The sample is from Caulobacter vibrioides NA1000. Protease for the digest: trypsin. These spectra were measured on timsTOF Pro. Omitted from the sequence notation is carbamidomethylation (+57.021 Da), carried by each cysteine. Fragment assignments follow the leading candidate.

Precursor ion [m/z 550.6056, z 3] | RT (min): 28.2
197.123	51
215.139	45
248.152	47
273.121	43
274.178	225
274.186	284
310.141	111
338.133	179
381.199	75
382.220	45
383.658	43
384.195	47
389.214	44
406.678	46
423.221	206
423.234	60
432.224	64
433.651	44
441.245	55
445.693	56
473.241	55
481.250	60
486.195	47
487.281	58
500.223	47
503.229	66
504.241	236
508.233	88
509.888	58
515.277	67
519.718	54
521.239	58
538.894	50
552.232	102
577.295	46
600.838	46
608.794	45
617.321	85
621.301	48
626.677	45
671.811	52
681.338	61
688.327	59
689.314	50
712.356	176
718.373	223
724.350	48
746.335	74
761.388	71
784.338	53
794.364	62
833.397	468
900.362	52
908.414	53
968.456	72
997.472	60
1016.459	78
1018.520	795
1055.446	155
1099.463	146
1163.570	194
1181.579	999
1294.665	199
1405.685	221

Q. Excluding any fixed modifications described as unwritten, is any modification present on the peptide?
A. No, there is none to report.

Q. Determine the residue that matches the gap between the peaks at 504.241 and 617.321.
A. The gap equals 113.080 and corresponds to leucine or isoleucine (L/I), which has a residue mass of 113.084.

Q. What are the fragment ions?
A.
* 274.19 = y2
* 389.21 = y3
* 504.24 = y4
* 617.32 = y5
* 718.37 = y6
* 833.40 = y7
* 481.25 = y8^2
* 1018.52 = y9
* 1181.58 = y10
* 1294.67 = y11
* 432.22 = y11^3
* 712.36 = y12^2
* 689.31 = b6
* 1163.57 = y10-H2O
* 1405.69 = y12-H2O
* 338.13 = b3-H2O
* 1016.46 = b9-NH3
* 215.14 = int. TL

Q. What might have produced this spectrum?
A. EPEIYGKDTLDDVR
P(correct): 99%